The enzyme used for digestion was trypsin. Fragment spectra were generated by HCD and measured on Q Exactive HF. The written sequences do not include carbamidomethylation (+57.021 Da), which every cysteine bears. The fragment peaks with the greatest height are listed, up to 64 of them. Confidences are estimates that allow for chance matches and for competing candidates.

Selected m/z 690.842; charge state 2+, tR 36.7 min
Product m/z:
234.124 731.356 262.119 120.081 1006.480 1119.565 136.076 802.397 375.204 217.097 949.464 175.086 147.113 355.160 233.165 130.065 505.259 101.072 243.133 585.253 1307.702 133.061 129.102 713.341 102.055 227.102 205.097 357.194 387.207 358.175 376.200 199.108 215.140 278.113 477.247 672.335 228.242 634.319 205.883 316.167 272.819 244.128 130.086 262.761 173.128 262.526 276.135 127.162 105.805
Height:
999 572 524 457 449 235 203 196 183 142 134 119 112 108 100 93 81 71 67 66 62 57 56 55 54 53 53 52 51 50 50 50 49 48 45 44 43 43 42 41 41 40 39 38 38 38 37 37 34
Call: NFIGFAPEQTEK [99%]
Modifications: none | Elemental formula: C63H93N15O20 | Theoretical neutral mass: 1379.6721 Da | Cleavages seen: 7 of 11 | Measured neutral mass: 1379.669 Da
Fragment annotation: y1 +K (147.113), y4 +QTE (505.259), y6 +PE (731.356), y7 +A (802.397), y8 +F (949.464), y9 +G (1006.480), y10 +I (1119.565), b2 +NF (262.119), b3 +I (375.204), y1-H2O (129.102), y1-NH3 (130.086), y6-H2O (713.341), b3-H2O (357.194), b3-NH3 (358.175), a2 (234.124), internal PE-CO (199.108), internal GF (205.097), internal PE (227.102), internal GFA (276.135), internal FAP (316.167), internal PEQ (355.160), internal PEQTE (585.253), imm Q (101.072), imm E (102.055), imm F (120.081)